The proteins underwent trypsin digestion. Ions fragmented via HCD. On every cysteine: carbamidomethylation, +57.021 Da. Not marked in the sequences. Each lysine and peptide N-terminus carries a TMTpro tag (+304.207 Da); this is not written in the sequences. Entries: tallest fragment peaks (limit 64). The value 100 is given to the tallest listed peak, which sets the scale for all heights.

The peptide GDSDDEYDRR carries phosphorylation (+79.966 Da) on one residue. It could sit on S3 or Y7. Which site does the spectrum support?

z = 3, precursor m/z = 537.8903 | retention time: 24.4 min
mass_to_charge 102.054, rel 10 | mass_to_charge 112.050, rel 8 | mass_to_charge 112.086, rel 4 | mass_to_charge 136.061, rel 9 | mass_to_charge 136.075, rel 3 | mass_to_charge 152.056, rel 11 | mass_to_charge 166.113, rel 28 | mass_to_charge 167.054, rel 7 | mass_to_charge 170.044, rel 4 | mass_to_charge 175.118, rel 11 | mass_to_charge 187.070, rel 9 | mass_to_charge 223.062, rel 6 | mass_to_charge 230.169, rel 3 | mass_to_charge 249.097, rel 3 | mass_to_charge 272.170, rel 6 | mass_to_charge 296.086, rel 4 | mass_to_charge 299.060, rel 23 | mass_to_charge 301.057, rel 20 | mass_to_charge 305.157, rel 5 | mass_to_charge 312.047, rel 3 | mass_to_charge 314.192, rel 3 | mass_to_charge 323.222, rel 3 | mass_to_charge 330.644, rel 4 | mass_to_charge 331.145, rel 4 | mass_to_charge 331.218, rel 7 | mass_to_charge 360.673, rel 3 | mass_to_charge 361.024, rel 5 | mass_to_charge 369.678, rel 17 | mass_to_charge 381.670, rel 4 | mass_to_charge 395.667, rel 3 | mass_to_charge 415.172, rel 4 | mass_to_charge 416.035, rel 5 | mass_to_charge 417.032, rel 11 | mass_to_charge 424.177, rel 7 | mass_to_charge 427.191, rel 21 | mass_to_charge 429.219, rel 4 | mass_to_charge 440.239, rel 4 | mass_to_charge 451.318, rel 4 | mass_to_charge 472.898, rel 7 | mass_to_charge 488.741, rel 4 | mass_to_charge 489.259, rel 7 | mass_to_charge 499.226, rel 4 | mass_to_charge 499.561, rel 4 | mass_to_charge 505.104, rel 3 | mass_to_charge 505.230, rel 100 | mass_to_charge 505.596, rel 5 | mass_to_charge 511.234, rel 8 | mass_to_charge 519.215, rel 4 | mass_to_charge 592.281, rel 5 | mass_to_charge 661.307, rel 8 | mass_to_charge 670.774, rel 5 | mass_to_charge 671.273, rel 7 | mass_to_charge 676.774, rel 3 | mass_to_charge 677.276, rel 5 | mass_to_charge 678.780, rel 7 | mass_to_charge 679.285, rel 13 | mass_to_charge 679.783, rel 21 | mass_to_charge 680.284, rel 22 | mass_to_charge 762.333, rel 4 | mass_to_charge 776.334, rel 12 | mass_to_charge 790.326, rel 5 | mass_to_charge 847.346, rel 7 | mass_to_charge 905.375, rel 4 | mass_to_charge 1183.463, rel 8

There is a fit between y4(2+) at 305.157, y5(2+) at 369.678 and y6(2+) at 427.191 and S3, and none between y4(2+) at 305.157, y5(2+) at 369.678 and y6(2+) at 427.191 and Y7. Answer: S3 (GDS(ph)DDEYDRR).

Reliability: near certain
Peak labels: 175.12 y1, 331.22 y2, 166.11 y2(2+), 305.16 y4(2+), 369.68 y5(2+), 427.19 y6(2+), 314.19 y2-NH3, 429.22 y3-NH3, 592.28 y4-NH3, 360.67 y5-H2O(2+), 519.22 y8-H3PO4(2+), 661.31 b4-H3PO4, 776.33 b5-H3PO4, 905.38 b6-H3PO4, 1183.46 b8-H3PO4, 505.23 precursor-H3PO4(3+), 102.05 Imm-E, 112.09 Imm-R-NH3, 136.08 Imm-Y